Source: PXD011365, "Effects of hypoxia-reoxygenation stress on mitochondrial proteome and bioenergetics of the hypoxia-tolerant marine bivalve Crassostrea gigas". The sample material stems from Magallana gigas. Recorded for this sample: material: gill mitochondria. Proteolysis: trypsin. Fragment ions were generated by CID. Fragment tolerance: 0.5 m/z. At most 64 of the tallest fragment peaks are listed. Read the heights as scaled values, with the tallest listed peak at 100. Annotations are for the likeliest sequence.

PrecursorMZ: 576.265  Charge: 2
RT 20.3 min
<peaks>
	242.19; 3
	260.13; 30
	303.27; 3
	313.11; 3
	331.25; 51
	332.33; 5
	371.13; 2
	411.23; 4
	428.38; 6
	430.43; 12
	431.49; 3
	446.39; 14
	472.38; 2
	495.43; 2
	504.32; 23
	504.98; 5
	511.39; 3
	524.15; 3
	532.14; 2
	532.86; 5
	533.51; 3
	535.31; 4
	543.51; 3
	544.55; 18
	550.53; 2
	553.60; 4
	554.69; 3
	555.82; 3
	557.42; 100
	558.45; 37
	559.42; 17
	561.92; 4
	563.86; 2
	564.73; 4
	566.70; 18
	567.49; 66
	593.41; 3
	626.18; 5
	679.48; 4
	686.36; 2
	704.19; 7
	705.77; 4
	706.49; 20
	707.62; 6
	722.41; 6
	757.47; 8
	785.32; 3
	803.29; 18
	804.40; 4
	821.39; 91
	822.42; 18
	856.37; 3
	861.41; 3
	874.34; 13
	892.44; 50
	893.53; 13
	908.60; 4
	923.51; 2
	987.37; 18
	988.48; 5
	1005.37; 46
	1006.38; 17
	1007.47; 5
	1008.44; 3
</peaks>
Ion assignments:
b3 or y2	260.13
a4	303.27
b4 or y3	331.25
y4	430.43
y4 13C	431.49
b5	446.39
y9++	504.32
parent-H2O++	567.49
b6	593.41
y6	706.49
y6 13C	707.62
b7	722.41
b8-H2O	803.29
y7 or b8	821.39
b9-H2O	874.34
y8 or b9	892.44
b10-H2O	987.37
b10-H2O 13C	988.48
b10	1005.37
b10 13C	1006.38
Sequence: SGDADM(ox)EVALK
Confidence: 0.99
Not ruled out: none
Modified residues: oxidation on M6
Elemental formula: C46H78N12O20S
Calculated monoisotopic mass: 1150.5176 Da
Share of listed intensity explained: 58%
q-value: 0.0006
Observed mass: 1150.515 Da
Order not fixed by the main ion series: S1-G2, D3-D5, V8-L10